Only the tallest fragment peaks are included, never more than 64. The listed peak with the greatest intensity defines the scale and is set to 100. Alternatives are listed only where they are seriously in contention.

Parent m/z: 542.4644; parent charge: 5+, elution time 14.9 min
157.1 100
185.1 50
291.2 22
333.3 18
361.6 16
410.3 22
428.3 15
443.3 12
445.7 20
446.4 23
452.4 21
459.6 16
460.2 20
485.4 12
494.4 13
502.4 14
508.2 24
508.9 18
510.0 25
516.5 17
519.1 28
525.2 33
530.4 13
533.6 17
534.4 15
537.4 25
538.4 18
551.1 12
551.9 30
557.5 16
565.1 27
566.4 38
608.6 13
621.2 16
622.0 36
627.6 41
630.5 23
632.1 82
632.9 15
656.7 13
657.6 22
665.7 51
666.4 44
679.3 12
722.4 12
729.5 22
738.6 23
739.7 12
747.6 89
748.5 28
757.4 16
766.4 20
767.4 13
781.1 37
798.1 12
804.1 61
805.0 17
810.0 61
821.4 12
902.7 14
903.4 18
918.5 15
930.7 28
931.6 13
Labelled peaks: 428.3 -> y4 | 565.1 -> y5 +H | 622.0 -> y6 +G | 679.3 -> y7 +G | 566.4 -> y11²⁺ | 665.7 -> y13²⁺ +AQ | 747.6 -> y14²⁺ +Y | 804.1 -> y15²⁺ +I | 502.4 -> b11²⁺ | 157.1 -> a2 | 185.1 -> b2 or b4²⁺ | 903.4 -> b18²⁺ or y9
Candidate peptides:
1) SPPSAGSHQGPVIYAQLDHSGGHHSGK (0.99)
Molecular formula: C116H174N38O38 | Theoretical neutral mass: 2707.2851 Da | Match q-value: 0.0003 | Precursor neutral mass: 2707.286 Da | Residues whose order the peaks leave open: S1-P11, A15-Q16, L17-S20, H24-K27

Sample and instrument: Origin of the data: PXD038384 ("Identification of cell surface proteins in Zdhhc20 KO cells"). Sample origin: Mus musculus. Conditions of this sample: material: pancreatic cancer cells; genotype: wild type (parental); extract: cell surface biotinylation enrichment. The enzyme used for digestion was trypsin. Instrument: Orbitrap Fusion Lumos, HCD. Fragment tolerance: 0.5 m/z.